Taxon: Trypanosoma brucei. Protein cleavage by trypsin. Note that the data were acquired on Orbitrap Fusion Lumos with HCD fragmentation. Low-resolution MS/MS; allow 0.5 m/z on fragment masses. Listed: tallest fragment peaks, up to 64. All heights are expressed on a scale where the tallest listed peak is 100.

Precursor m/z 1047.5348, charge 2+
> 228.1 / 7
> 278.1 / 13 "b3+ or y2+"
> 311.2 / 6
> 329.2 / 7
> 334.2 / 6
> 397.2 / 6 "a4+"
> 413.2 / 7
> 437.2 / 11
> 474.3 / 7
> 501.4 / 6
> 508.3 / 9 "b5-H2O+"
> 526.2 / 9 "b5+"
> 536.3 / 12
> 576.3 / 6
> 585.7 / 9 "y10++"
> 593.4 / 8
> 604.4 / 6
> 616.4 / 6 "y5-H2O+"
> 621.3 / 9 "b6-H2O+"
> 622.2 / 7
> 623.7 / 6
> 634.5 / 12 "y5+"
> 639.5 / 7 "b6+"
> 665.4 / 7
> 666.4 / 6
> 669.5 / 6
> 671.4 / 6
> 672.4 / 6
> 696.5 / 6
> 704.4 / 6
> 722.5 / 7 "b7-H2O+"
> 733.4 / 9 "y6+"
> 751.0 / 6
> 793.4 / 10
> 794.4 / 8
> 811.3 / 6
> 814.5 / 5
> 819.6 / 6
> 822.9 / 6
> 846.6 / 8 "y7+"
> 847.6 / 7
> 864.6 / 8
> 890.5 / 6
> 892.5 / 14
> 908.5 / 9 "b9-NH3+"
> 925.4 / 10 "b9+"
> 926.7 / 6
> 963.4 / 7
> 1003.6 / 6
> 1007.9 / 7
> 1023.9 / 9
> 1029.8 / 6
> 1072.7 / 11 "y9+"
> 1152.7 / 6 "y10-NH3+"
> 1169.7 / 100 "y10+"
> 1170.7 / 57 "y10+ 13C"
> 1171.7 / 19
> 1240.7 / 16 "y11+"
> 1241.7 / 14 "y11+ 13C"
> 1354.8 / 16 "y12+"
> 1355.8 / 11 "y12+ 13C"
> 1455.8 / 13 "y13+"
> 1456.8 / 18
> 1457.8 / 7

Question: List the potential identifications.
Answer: {"GGYFTLTNAPPELVEQVMK": 0.99}

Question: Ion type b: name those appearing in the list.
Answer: b5, b6 and b9.

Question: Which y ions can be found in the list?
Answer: y5, y6, y7, y9, y10, y11, y12 and y13.

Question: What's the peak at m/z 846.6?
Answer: Assignment for m/z 846.6: y7+, i.e. the last 7 residues (LVEQVMK), charge 1+.

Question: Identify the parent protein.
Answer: Alanine aminotransferase, putative (TB927.1.3950, Q4GYI2), residues 391 to 409.